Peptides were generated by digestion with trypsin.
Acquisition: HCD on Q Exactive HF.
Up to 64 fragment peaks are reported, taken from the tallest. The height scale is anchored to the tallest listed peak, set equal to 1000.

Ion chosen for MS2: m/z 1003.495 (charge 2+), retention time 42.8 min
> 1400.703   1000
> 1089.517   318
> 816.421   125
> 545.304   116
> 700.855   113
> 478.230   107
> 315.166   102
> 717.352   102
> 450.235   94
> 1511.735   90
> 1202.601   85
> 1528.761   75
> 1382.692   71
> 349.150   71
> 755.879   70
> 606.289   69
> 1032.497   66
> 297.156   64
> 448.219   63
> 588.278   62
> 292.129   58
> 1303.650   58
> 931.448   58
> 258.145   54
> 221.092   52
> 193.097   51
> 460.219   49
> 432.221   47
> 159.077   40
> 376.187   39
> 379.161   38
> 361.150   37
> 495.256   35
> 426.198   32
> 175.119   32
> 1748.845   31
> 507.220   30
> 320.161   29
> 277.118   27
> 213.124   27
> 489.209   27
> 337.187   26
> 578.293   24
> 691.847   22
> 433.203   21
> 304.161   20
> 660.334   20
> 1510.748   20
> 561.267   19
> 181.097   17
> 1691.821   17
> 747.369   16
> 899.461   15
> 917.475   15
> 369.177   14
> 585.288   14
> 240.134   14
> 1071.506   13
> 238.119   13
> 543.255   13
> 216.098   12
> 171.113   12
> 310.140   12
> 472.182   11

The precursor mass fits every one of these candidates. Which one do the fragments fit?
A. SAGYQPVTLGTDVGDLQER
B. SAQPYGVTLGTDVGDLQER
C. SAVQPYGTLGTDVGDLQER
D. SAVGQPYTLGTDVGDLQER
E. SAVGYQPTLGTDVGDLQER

Answer: E

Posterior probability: 0.99
Marked peaks:
159.077 b2
171.113 internal AV
175.119 y1
193.097 internal GY-CO
221.092 internal GY
240.134 b3-H2O
258.145 b3
292.129 internal YQ
297.156 b4-H2O
304.161 y2
315.166 b4
320.161 internal VGY
349.150 internal GYQ
432.221 y3
448.219 internal VGYQ
450.235 a5
460.219 b5-H2O
478.230 b5
545.304 y4
578.293 a6
585.288 internal PTLGTD
588.278 b6-H2O
606.289 b6
660.334 y5
691.847 y13-H2O(2+)
700.855 y13(2+)
717.352 y6
755.879 y14-H2O(2+)
816.421 y7
899.461 b9-H2O
917.475 b9
931.448 y8
1032.497 y9
1071.506 y10-H2O
1089.517 y10
1202.601 y11
1303.650 y12
1382.692 y13-H2O
1400.703 y13
1510.748 y14-H2O
1511.735 y14-NH3
1528.761 y14
1691.821 y15
1748.845 y16